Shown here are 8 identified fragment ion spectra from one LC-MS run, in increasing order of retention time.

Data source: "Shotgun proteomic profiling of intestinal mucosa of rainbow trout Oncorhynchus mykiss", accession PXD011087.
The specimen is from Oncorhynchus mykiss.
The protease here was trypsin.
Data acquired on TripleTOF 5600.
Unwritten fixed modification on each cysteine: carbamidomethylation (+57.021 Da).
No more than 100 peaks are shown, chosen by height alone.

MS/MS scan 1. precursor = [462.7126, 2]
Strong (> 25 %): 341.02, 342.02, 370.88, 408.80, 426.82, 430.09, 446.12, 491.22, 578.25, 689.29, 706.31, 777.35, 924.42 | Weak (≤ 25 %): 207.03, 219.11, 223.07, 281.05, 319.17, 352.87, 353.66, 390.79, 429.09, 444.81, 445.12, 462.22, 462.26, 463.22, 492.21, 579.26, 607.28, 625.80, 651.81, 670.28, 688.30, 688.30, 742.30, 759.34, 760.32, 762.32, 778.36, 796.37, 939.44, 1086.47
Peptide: FAQSGDGSR - confident, 99%
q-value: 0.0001
Fragment annotation:
mz,ion
319.17,y3 +GSR
578.25,y6 +SGD
706.31,y7 +Q
353.66,y7++
777.35,y8 +A
219.11,b2 +FA
491.22,b5 +QSG
688.30,y7-H2O
689.29,y7-NH3
759.34,y8-H2O
760.32,y8-NH3
924.42,precursor
579.26,y6 13C
778.36,y8 13C

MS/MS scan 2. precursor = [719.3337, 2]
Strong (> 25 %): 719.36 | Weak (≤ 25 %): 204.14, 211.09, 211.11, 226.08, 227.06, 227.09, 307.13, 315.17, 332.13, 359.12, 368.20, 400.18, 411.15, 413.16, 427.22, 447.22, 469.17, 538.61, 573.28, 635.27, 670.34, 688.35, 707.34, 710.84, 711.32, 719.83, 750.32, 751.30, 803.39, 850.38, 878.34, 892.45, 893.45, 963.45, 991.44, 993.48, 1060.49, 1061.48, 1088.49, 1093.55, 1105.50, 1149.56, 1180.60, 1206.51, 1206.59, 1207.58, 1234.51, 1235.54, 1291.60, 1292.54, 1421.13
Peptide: RDFSEDQLNEGK - probable, 90%
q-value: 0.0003
Fragment annotation:
mz,ion
204.14,y2 +GK
447.22,y4 +NE
688.35,y6 +QL
803.39,y7 +D
635.27,b5
991.44,b8 +DQL
1105.50,b9 +N
1234.51,b10 +E
315.17,y3-H2O
670.34,y6-H2O
963.45,a8

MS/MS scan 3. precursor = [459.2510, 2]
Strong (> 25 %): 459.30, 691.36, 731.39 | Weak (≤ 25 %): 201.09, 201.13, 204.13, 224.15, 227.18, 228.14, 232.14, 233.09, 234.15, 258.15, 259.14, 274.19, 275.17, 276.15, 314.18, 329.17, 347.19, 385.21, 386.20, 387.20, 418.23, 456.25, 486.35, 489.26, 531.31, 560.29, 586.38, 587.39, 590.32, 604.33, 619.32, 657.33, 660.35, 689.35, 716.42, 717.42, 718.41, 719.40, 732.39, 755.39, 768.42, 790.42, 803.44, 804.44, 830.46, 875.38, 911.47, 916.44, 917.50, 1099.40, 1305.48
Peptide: SVAELAAEK - confident, 99%
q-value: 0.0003
Fragment annotation:
mz,ion
276.15,y2 +EK
347.19,y3 +A
418.23,y4 +A
531.31,y5 +L
660.35,y6 +E
731.39,y7 +A
830.46,y8 +V
258.15,b3 +SVA
201.09,internal-AE
385.21,internal-AELA
732.39,y7 13C

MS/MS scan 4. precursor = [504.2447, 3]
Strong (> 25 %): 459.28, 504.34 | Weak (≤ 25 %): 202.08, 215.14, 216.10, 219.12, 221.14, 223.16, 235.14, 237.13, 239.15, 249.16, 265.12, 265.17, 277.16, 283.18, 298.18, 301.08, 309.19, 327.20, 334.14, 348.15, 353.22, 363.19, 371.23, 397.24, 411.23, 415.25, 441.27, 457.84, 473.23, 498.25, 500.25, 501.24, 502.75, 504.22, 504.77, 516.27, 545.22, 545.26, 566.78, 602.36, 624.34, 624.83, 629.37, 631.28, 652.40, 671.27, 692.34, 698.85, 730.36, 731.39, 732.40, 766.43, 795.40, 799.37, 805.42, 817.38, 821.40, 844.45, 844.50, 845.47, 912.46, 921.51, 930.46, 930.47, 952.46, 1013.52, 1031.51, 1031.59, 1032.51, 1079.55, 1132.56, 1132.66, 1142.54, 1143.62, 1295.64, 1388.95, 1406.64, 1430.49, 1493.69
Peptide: NTYTTLSVMHSEK - probable, 90%
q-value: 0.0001
Fragment annotation:
mz,ion
363.19,y3 +SEK
500.25,y4 +H
631.28,y5 +M
730.36,y6 +V
817.38,y7 +S
930.47,y8 +L
1031.51,y9 +T
516.27,y9++
1132.56,y10 +T
566.78,y10++
1295.64,y11 +Y
698.85,y12++ +T
799.37,y7-H2O
912.46,y8-H2O
1013.52,y9-H2O
498.25,precursor-H2O+++
1032.51,y9 13C

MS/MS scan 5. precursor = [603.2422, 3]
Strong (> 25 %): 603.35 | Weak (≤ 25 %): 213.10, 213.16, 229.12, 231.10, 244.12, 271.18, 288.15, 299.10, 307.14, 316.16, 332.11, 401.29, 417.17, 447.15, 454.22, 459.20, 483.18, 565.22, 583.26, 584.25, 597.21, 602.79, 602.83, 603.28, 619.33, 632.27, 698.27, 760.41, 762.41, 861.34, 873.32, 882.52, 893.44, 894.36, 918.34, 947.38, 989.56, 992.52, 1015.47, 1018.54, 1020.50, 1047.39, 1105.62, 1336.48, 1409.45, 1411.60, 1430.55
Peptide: WETESQEGYDEFCK - probable, 90%
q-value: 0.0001
Fragment annotation:
mz,ion
307.14,y2 +CK
454.22,y3 +F
583.26,y4 +E
698.27,y5 +D
861.34,y6 +Y
417.17,b3 +WET
947.38,b8
873.32,b7-NH3
1336.48,b11-H2O

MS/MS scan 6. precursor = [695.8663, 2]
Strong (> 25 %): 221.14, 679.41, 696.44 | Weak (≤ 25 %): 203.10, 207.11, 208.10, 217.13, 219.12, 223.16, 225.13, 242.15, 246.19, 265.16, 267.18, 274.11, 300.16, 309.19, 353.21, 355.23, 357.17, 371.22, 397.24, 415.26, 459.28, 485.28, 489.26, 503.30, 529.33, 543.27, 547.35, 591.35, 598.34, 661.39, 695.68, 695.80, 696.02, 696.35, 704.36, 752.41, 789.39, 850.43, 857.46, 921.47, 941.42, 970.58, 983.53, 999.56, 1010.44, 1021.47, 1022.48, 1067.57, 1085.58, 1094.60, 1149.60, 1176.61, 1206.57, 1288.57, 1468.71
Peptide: LQDIAM(ox)LTQDVK - probable, 90%
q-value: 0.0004
Fragment annotation:
mz,ion
246.19,y2 +VK
489.26,y4 +QD
850.43,y7 +M(ox)LT
921.47,y8 +A
1149.60,y10 +DI
242.15,b2 +LQ
357.17,b3 +D
1085.58,y10-CH4SO

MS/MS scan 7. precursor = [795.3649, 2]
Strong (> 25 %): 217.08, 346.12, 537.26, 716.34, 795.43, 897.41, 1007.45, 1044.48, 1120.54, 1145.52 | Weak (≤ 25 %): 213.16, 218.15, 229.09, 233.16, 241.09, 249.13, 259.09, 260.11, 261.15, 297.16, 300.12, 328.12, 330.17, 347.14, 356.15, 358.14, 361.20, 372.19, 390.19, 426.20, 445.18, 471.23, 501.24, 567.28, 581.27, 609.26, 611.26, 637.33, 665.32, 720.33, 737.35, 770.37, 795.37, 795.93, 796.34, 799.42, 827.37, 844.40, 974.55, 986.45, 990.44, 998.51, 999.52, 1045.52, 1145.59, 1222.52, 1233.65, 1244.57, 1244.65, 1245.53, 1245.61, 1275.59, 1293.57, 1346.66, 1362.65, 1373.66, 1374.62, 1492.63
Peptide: SEEVTFTCVFENK - confident, 99%
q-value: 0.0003
Fragment annotation:
mz,ion
261.15,y2 +NK
390.19,y3 +E
537.26,y4 +F
897.41,y7 +TCV
1044.48,y8 +F
1145.52,y9 +T
1244.57,y10 +V
1373.66,y11 +E
217.08,b2 +SE
346.12,b3 +E
445.18,b4 +V
328.12,b3-H2O
330.17,internal-EVT

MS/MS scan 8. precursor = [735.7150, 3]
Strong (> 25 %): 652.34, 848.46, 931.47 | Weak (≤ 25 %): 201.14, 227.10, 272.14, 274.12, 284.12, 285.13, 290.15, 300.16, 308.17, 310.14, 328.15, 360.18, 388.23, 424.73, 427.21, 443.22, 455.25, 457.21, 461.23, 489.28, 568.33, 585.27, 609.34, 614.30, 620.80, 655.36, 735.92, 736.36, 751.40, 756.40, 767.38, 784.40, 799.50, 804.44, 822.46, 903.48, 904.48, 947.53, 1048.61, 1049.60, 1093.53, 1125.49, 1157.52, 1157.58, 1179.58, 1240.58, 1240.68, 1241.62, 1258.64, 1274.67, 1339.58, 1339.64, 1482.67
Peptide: VAHFLSEFPETVPVYTVNR - confident, 99%
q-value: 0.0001
Fragment annotation:
mz,ion
388.23,y3 +VNR
489.28,y4 +T
652.34,y5 +Y
751.40,y6 +V
848.46,y7 +P
947.53,y8 +V
1274.67,y11 +PET
308.17,b3 +VAH
455.25,b4 +F
568.33,b5 +L
655.36,b6 +S
784.40,b7 +E
931.47,b8 +F
1157.58,b10 +PE
272.14,y2-NH3
767.38,y13-NH3++
1240.58,b11-H2O
620.80,b11-H2O++
1339.64,b12-H2O
756.40,a7
227.10,internal-PE